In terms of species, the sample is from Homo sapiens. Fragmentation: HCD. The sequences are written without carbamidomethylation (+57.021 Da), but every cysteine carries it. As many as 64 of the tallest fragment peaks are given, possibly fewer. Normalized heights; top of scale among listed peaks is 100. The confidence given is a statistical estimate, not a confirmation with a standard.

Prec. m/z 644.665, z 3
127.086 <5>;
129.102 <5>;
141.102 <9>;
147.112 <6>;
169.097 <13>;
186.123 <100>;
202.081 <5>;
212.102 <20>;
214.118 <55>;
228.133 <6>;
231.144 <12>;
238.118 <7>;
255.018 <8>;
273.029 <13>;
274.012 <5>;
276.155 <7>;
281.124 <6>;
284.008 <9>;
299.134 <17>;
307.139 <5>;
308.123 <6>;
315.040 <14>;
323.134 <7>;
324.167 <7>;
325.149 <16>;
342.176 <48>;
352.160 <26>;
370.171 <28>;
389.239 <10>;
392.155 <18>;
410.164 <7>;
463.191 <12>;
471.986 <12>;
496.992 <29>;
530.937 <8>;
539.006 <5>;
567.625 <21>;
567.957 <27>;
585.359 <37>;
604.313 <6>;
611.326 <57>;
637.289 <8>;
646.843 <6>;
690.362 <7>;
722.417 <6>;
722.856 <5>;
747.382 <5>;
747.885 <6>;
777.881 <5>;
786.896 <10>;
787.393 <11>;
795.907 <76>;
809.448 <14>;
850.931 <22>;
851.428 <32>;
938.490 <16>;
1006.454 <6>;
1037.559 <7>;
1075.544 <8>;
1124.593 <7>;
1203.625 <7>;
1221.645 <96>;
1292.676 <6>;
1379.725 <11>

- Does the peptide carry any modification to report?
  Modifications to report: none.

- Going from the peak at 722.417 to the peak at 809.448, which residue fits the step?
  A difference of 87.031 is observed; it matches serine (S), residue mass 87.032.

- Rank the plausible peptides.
  NVQPNSAPSVESHPVLEK
Match probability: 99%
Not ruled out: nothing close

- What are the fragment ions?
  129.102: y1-H2O; 141.102: internal-AP-CO; 147.112: y1; 169.097: internal-AP; 186.123: a2; 202.081: internal-NS; 212.102: internal-PN; 214.118: b2; 228.133: internal-VQ; 276.155: y2; 281.124: internal-PNS-H2O; 299.134: internal-PNS; 324.167: b3-H2O; 325.149: b3-NH3; 342.176: b3; 370.171: internal-PNSA; 389.239: y3; 530.937: y15^3; 585.359: y5; 611.326: y11^2; 637.289: internal-PSVESH; 646.843: y12^2; 690.362: y13^2; 722.417: y6; 747.382: y14^2; 747.885: y14^2+i; 786.896: y15-H2O^2; 787.393: y15-NH3^2; 795.907: y15^2; 809.448: y7; 850.931: y16-H2O^2; 851.428: y16-NH3^2; 938.490: y8; 1037.559: y9; 1124.593: y10; 1203.625: y11-H2O; 1221.645: y11; 1292.676: y12; 1379.725: y13